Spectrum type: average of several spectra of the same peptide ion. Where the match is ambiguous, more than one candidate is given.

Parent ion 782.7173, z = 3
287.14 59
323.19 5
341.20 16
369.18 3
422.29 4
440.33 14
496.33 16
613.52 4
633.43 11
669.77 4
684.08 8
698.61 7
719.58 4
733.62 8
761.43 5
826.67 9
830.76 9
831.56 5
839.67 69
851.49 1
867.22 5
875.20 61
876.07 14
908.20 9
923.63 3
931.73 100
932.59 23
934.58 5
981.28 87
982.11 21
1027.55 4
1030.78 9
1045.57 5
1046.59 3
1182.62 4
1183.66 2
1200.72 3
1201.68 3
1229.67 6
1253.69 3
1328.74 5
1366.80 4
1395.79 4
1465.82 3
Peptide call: DGNVVLAPANPRDEHQHWYK, secure, 99%
Modified residues: none; Formula: C104H152N32O31; Calculated monoisotopic mass: 2345.1301 Da; Bond coverage: 10 of 19; Order not fixed by the main ion series: D1-N3, P8-N10, P11-D13, E14-H15, W18-K20
Peak assignments: 496.33 [y3], 633.43 [y4], 761.43 [y5], 1027.55 [y7], 1395.79 [y10], 698.61 [y10++], 839.67 [y13++], 875.20 [y14++], 931.73 [y15++], 981.28 [y16++], 1030.78 [y17++], 287.14 [b3], 369.18 [b4-NH3], 934.58 [b10-NH3], 830.76 [y13-H2O++ or y13-NH3++]

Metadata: Species of origin: Zea mays. The data were collected using HCD fragmentation. Fragment masses are of low resolution, good to about 0.5 m/z.